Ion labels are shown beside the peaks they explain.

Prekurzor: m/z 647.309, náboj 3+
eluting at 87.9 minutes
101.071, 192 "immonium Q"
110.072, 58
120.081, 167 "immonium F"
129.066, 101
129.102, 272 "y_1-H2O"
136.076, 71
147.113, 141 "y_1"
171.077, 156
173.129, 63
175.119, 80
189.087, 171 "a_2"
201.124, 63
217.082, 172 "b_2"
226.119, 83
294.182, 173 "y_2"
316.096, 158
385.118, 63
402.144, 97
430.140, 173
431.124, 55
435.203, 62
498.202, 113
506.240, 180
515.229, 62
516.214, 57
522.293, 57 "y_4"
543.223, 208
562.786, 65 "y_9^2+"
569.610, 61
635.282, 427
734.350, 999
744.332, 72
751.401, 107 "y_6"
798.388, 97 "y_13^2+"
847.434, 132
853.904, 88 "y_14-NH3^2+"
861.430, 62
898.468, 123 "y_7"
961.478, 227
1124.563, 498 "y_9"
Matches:
#1 TDQNDNKPEFTQEVFK, probability 0.99
Chemical formula: C84H126N22O31
Bonds covered: 8 of 15
Neutral mass: 1938.905 Da

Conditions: The biological material was derived from Homo sapiens. The sample: material: stimulated saliva; extract: LysC and trypsin digest; method: nano-LC C18 reversed phase, Q Exactive HF, top12 DDA HCD. Fragmentation: HCD.